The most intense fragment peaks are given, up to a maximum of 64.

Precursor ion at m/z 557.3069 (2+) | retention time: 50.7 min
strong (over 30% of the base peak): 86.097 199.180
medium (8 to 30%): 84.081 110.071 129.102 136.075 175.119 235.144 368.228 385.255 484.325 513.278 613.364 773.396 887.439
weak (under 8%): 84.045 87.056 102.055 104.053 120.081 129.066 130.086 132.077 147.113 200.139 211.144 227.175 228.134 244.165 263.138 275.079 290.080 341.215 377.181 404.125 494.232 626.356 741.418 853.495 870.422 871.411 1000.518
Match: LLNC(+57.02)EVPLR
Estimated probability: 0.99
Modifications: carbamidomethylation on C4; Elemental formula: C48H84N14O14S; Precursor error: -1.8 ppm; Precursor neutral mass: 1112.599 Da; Residues the ladder does not order: P7-L8
Annotated peaks: 175.12 [y1] | 385.26 [y3] | 484.33 [y4] | 613.36 [y5] | 773.40 [y6] | 887.44 [y7] | 1000.52 [y8] | 227.18 [b2] | 341.22 [b3] | 368.23 [y3-NH3] | 199.18 [a2] | 200.14 [int LN-CO] | 211.14 [int PL] | 228.13 [int LN] | 275.08 [int NC(+57.02)] | 290.08 [int C(+57.02)E] | 404.13 [int NC(+57.02)E] | 84.05 [immonium E-H2O] | 86.10 [immonium L/I] | 87.06 [immonium N] | 102.06 [immonium E]

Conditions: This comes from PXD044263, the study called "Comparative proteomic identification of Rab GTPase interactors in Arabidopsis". Sample source (organism): Arabidopsis thaliana. Sample details: strain: Col-0; material: roots; treatment: naphthyl acetic acid; dose: 5 µM; time: 3 days after treatment (17 days growth); medium: 0.3x Murashige and Skoog, 1% sucrose, liquid; extract: anti-GFP co-immunoprecipitation of crosslinked microsomes. The proteins had been digested by trypsin. Acquisition instrument: Q Exactive.